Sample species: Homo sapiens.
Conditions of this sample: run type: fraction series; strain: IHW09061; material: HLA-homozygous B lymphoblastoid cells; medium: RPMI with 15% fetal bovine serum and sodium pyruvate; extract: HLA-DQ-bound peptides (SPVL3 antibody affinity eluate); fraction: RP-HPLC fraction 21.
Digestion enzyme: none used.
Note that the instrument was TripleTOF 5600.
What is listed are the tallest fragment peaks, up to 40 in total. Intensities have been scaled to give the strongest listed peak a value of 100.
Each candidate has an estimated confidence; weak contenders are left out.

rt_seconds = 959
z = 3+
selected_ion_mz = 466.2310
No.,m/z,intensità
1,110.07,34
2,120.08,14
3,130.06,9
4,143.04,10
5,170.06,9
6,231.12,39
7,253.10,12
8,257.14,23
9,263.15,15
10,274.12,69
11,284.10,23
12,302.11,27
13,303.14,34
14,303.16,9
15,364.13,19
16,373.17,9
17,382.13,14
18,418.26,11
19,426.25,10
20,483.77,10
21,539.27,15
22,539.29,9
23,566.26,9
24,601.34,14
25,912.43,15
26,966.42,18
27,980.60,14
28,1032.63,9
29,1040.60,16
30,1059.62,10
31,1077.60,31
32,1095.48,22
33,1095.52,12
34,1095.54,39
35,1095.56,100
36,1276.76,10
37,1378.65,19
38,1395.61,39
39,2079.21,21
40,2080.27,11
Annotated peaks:
303.14 → y2
601.34 → y5
426.25 → y7^2
483.77 → y8^2
1095.56 → y9
302.11 → b2
966.42 → b8
539.29 → y9-18^2
284.10 → b2-18
539.27 → b9-17^2
274.12 → a2
253.10 → int DH
364.13 → int EDH-18
382.13 → int EDH
110.07 → imm H
120.08 → imm F
Call: DWEDHLAVKHF (very strong, 99%)
Modifications: none; Formula: C65H89N17O18; Calculated mass: 1395.6571 Da; Mass error: +10.0 ppm; Bonds covered: 6 of 10; Observed mass: 1395.671 Da; Stretches of unproven order: D1-W2, H5-L6, A7-V8, H10-F11